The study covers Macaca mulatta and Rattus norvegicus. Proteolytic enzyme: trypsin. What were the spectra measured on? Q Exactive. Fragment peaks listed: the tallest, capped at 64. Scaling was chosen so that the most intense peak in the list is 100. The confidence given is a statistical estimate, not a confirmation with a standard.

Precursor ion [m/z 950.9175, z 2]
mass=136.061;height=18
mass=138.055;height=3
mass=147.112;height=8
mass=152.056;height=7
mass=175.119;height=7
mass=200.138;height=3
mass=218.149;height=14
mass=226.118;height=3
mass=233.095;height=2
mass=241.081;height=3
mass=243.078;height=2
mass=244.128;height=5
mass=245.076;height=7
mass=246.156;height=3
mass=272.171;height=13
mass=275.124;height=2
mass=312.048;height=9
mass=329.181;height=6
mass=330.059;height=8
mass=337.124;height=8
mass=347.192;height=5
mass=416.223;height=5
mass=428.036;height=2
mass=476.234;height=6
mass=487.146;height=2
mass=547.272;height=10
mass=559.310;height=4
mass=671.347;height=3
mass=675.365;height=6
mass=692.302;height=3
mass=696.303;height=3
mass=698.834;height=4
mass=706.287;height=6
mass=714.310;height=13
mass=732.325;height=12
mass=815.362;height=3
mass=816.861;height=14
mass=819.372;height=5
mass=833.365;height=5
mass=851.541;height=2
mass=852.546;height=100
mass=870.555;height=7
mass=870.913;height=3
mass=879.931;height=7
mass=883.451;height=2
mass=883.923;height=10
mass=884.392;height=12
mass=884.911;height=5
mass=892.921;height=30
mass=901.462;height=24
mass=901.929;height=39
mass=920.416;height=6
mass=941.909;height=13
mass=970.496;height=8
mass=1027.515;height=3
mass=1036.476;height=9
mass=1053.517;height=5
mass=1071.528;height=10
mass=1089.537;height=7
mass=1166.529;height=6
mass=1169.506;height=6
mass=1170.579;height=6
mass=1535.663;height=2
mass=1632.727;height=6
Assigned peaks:
147.112  y(1) +K
218.149  y(2) +A
347.192  y(3) +E
476.234  y(4) +E
547.272  y(5) +A
675.365  y(6) +K
901.462  y(8) +PE
1169.506  y(10) +TS(+79.97)
698.834  y(12)^2 +KV
732.325  b(6)
833.365  b(7) +T
200.138  y(2)-H2O
329.181  y(3)-H2O
883.451  y(8)-H2O
1071.528  y(10)-H3PO4
243.078  b(2)-H2O
487.146  b(4)-H2O
714.310  b(6)-H2O
815.362  b(7)-H2O
233.095  a(2)
901.929  precursor-H3PO4^2
941.909  precursor-H2O^2
Top hit: EMEDKVTS(+79.97)PEKAEEAK - confident
Mods: phosphorylation on S8
Calculated monoisotopic mass: 1899.8173 Da
Bonds covered: 10 of 15
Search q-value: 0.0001
Observed mass: 1899.820 Da